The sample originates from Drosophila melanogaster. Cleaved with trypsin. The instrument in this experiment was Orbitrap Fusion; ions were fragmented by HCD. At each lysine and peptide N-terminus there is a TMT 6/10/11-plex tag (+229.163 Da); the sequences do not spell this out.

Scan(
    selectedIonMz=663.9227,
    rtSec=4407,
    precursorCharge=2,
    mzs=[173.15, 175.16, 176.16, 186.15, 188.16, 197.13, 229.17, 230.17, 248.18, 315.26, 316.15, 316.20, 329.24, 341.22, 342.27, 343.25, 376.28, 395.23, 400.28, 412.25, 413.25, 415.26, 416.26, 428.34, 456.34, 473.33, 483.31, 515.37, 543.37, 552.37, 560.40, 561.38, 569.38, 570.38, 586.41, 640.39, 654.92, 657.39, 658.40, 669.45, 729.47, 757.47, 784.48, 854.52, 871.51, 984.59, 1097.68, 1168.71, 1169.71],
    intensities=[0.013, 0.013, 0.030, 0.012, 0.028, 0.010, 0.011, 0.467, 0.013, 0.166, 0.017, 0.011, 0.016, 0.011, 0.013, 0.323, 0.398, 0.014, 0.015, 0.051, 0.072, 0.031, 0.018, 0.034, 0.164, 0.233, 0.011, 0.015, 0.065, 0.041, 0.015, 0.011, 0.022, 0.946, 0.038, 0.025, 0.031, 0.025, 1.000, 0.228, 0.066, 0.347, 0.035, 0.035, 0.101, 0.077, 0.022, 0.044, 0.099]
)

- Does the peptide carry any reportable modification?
  No, there is none to report.

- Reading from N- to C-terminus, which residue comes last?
  Lysine [K].

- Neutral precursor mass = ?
  With 1.00728 as the proton mass, (m/z − 1.00728) × 2 = 1325.831 Da.

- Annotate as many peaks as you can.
  internal-VP at 197.13 | whole tag at 230.17 | a1 at 315.26 | internal-LSD at 316.15 | b1 at 343.25 | y1 at 376.28 | a2 at 428.34 | b2 at 456.34 | y2 at 473.33 | a3 at 515.37 | b3 at 543.37 | y3-H2O at 552.37 | y3 at 570.38 | b4-H2O at 640.39 | parent-H2O^2 at 654.92 | b4 at 658.40 | y4 at 669.45 | a5 at 729.47 | b5 at 757.47 | y5 at 784.48 | b6 at 854.52 | y6 at 871.51 | y7 at 984.59

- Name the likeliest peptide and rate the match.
  LLSDVPPK
Confidence in the match: 99%
Alternatives: none close

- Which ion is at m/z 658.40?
  mz=658.40; ion=b4; description=the first 4 residues (LLSD), charge 1+

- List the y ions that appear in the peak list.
  y1, y2, y3, y4, y5, y6 and y7.

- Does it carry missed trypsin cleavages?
  No, none.

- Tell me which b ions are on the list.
  b1, b2, b3, b4, b5 and b6.